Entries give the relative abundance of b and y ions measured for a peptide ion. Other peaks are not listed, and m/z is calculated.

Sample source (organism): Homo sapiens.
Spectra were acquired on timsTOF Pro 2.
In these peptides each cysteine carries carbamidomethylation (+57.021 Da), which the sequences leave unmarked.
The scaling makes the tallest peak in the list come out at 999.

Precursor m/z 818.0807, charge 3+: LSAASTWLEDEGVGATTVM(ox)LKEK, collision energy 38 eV
147.113 62 y1
272.160 634 b3
343.198 420 b4
430.230 276 b5
517.334 751 y4
531.277 599 b6
547.300 765 y10++
625.345 875 y12++
689.866 765 y13++
717.357 462 b7
747.379 710 y14++
811.901 999 y15++
868.443 717 y16++
961.482 847 y17++
965.534 606 y8
1012.006 661 y18++
1036.571 200 y9
1055.522 868 y19++
1091.041 413 y20++
1093.592 806 y10
1126.559 634 y21++
1170.075 558 y22++
1192.661 276 y11
1249.682 523 y12
1359.643 427 b13
1487.701 420 b15
1493.752 193 y14

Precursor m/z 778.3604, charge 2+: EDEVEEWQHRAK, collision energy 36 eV
374.119 906 b3
374.251 635 y3
473.188 681 b4
511.310 999 y4
602.230 523 b5
639.369 765 y5
825.448 924 y6
954.490 560 y7
1083.533 448 y8
1338.571 514 b10

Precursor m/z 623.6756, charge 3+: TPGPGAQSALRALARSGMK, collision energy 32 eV
256.129 155 b3
410.203 151 b5
422.207 150 y4
495.287 32 y9++
551.829 204 y10++
578.308 138 y5
609.299 112 b7
630.864 151 y12++
694.893 210 y13++
724.410 74 b15++
730.412 178 y14++
758.922 454 y15++
762.429 34 y7
796.437 66 b17++
807.449 479 y16++
833.466 135 y8
835.960 999 y17++
884.486 117 y18++
989.567 58 y9

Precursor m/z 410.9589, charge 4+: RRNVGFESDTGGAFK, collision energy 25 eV
294.181 999 y2
365.709 370 b6++
422.240 495 y4
479.261 250 y5
531.260 706 b9++
580.309 351 y6

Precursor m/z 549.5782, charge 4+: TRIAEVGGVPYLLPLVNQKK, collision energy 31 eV
335.698 553 b6++
371.240 333 b3
413.761 589 y7++
442.277 446 b4
490.780 432 b10++
517.309 80 y4
571.320 860 b5
572.311 267 b11++
608.377 340 y10++
616.378 549 y5
656.903 545 y11++
670.388 282 b6
706.437 337 y12++
727.410 307 b7
729.462 267 y6
784.431 999 b8
812.993 439 y15++
826.515 318 y7
883.500 384 b9
939.599 523 y8
1052.683 135 y9

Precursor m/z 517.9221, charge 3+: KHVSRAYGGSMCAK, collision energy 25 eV
478.757 970 b9++
587.793 683 b11++
594.268 500 y11++
643.803 955 y12++
653.275 624 y6
710.296 514 y7
712.332 999 y13++

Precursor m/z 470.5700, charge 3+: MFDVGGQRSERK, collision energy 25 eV
303.214 173 y2
394.143 153 b3
459.249 307 y8++
489.727 181 b9++
508.783 354 y9++
519.289 224 y4
566.297 999 y10++
632.299 268 b11++
639.831 547 y11++

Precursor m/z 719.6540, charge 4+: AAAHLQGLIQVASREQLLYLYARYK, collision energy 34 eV
351.178 679 b4
438.259 704 b9++
464.262 515 b5
502.288 578 b10++
537.314 861 y4
551.822 597 b11++
592.320 698 b6
630.857 283 b13++
649.342 609 b7
700.378 741 y5
762.426 647 b8
773.428 679 b15++
813.462 364 y6
837.458 886 b16++
851.967 748 y13++
875.510 402 b9
887.486 811 y14++
894.000 641 b17++
950.542 735 b18++
976.525 377 y7
1001.049 295 y16++
1003.568 339 b10
1057.591 999 y17++
1102.637 478 b11